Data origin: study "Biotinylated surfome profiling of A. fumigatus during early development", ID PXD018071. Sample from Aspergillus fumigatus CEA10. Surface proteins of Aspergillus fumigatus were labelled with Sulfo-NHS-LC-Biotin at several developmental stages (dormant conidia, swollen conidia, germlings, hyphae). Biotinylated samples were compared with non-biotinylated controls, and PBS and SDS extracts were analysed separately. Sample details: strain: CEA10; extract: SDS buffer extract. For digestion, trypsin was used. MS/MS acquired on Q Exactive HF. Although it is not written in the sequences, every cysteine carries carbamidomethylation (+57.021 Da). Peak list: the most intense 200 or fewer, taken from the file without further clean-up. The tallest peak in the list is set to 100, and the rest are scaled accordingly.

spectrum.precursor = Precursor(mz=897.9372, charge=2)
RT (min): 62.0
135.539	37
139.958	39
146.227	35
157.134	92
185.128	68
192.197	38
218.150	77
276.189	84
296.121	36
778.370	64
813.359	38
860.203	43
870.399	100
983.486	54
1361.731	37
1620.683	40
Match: AIADQNQALDGADFFAK [strong]
PTMs: none; Matched intensity: 44%; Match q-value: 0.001; Protein: Protein transport protein sec31 (sec31, Q4X0M4); Location: 340-356; Neutral mass: 1793.860 Da
Identified fragments: 218.150 (y2); 870.399 (y8); 983.486 (y9); 185.128 (b2); 157.134 (a2)